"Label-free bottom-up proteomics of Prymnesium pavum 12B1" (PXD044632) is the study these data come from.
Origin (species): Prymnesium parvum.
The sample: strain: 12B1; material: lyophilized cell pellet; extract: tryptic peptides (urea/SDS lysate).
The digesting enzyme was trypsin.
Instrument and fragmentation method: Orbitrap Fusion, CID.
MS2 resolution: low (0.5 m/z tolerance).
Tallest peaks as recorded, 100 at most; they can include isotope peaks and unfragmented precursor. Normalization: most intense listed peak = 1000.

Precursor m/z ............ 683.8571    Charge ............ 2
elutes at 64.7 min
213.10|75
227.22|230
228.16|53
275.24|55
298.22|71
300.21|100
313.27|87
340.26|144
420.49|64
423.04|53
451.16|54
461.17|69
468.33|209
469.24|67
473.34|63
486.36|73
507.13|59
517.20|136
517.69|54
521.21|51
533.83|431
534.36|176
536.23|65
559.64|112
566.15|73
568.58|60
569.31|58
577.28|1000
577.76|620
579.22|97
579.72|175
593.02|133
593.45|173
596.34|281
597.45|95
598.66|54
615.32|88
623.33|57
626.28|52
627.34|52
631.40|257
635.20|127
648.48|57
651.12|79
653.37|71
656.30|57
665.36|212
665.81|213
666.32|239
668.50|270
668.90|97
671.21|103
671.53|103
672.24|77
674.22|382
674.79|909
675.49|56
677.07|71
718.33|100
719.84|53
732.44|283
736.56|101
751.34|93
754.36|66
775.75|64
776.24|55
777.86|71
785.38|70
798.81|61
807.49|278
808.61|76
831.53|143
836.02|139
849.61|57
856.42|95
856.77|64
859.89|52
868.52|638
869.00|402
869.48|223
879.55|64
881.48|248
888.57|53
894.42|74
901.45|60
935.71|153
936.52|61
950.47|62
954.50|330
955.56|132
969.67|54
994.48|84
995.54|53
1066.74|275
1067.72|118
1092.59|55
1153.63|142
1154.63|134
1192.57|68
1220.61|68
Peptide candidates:
- LVC(cam)YVTGTANIR, probability 0.99
Molecular formula: C59H99N17O18S
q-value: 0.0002
Source protein: asparagine--tRNA ligase (AB1Y20_013079, A0AB34IL48)
Residues: 484-495
Organism: Prymnesium parvum
Ions assigned: {"473.34": "y4", "631.40": "y6", "732.44": "y7", "831.53": "y8", "994.48": "y9", "577.76": "y10^2+", "213.10": "b2", "536.23": "b4", "635.20": "b5", "736.56": "b6", "894.42": "b8", "1192.57": "b11", "718.33": "b6-H2O", "674.79": "precursor-H2O^2+", "995.54": "y9 isotope"}